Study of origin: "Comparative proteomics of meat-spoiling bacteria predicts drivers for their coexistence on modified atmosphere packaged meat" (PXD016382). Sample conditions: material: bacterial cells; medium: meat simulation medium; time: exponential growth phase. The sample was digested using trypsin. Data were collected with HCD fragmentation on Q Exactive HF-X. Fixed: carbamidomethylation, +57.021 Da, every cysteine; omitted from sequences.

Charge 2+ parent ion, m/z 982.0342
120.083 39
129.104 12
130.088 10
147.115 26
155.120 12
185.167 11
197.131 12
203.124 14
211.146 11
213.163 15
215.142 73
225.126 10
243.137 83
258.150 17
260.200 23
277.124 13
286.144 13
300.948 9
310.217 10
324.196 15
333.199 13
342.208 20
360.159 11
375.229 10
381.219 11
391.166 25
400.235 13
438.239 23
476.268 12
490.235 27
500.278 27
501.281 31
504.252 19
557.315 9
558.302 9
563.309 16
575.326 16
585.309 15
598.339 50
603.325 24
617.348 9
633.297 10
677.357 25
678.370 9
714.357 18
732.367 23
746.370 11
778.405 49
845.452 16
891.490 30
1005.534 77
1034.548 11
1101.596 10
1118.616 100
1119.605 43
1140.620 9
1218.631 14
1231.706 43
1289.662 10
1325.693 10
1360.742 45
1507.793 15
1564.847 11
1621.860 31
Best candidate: EIVGGFEILNLTNSTDIK
Chance of being right: 99%
Formula: C87H143N21O30
Calculated mass: 1962.0310 Da
Precursor mass error: +11.6 ppm
Share of listed intensity explained: 67%
Backbone bonds with an ion: 14 of 17
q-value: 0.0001
Taxon: Carnobacterium maltaromaticum
Annotated peaks: {"147.115": "y1", "260.200": "y2", "375.229": "y3", "563.309": "y5", "677.357": "y6", "778.405": "y7", "891.490": "y8", "1005.534": "y9", "1118.616": "y10", "1231.706": "y11", "1360.742": "y12", "1564.847": "y14", "1621.860": "y15", "243.137": "b2", "342.208": "b3", "603.325": "b6", "732.367": "b7", "845.452": "b8", "129.104": "y1-H2O", "130.088": "y1-NH3", "1101.596": "y10-NH3", "225.126": "b2-H2O", "324.196": "b3-H2O", "381.219": "b4-H2O", "438.239": "b5-H2O", "585.309": "b6-H2O", "714.357": "b7-H2O", "215.142": "a2", "575.326": "a6", "185.167": "IV-CO internal", "213.163": "IV internal", "277.124": "FE internal", "391.166": "GGFE internal", "120.083": "Imm-F"}